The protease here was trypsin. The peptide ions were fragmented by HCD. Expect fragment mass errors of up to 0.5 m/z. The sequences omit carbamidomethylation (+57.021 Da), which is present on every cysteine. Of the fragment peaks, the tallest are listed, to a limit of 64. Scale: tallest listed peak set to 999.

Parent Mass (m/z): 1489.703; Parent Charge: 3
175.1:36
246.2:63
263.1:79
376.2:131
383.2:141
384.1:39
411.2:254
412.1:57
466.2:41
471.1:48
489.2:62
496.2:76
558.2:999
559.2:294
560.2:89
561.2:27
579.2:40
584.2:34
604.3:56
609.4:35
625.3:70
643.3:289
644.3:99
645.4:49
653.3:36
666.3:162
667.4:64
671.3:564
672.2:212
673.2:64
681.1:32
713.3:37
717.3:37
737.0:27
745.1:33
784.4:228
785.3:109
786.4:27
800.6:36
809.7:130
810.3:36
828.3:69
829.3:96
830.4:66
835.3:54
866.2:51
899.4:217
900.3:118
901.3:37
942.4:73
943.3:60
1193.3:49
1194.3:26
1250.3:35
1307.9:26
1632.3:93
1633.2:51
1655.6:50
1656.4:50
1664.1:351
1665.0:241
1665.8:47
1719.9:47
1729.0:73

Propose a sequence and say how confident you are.
(-17.03)-QALDM(+15.99)ILDLEPDEELEDNPNQSDLIEQAAEM(+15.99)LYGLIHAR (almost certain)

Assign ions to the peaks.
y1 = 175.1, y2 = 246.2, y3 = 383.2, y3 13C = 384.1, b4 = 411.2, b4 13C = 412.1, y4 = 496.2, b5 = 558.2, b5 13C = 559.2, y5 = 609.4, a6 = 643.3, b6-H2O = 653.3, y6 = 666.3, y6 13C = 667.4, b6 = 671.3, b6 13C = 672.2, b7 = 784.4, b7 13C = 785.3, y14 2+ = 809.7, y7 = 829.3, y7 13C = 830.4, b8 = 899.4, b8 13C = 900.3, y8 = 942.4, y21 2+ = 1193.3, y22 2+ = 1250.3, y29 2+ = 1664.1

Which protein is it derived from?
Casein kinase II subunit beta (Csnk2b, P67871), residues 48 to 86; it is shared, with other genes numbering 1.

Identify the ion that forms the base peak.
m/z: 558.2 | Ion: b5 | Description: the first 5 residues (QALDM), charge 1+

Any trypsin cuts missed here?
It has none.

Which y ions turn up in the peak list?
y1, y2, y3, y4, y5, y6, y7, y8, y14, y21, y22 and y29.